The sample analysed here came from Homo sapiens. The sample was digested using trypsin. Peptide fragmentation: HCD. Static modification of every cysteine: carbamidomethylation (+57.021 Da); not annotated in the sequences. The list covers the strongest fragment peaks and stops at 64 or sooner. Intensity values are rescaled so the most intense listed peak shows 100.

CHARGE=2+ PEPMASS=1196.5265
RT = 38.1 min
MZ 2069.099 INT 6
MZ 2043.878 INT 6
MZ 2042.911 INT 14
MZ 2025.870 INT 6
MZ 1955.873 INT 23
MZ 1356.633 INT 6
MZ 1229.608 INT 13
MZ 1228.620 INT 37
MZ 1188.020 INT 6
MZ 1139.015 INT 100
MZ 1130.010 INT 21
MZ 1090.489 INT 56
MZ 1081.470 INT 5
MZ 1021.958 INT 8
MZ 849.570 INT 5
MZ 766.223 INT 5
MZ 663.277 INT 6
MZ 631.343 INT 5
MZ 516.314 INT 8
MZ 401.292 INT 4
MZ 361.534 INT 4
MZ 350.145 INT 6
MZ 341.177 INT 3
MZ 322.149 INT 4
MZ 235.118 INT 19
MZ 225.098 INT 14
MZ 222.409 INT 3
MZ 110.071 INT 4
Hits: {"DPHSPEDEEQPQGLSDDDILR": "fairly confident"}
Molecular formula: C98H150N28O42 | Monoisotopic mass: 2391.0462 Da | Precursor error: -3.3 ppm | Intensity explained: 86% | From protein: Zinc finger CCCH domain-containing protein 18 (ZC3H18, Q86VM9) | Location: 10-30 | Measured neutral mass: 2391.038 Da | Order not fixed by the main ion series: P5-E6, D7-Q10, P11-D16, I19-R21
Assignments: 110.07: immonium H, 225.10: int(HS), 235.12: int(PH), 322.15: a3, 350.15: b3, 401.29: y3, 516.31: y4, 631.34: y5, 663.28: b6, 1021.96: y18(2+), 1090.49: y19(2+), 1130.01: y20-H2O(2+), 1139.02: y20(2+), 1188.02: precursor-NH3(2+), 1228.62: y11, 1955.87: y17, 2025.87: y18-NH3, 2042.91: y18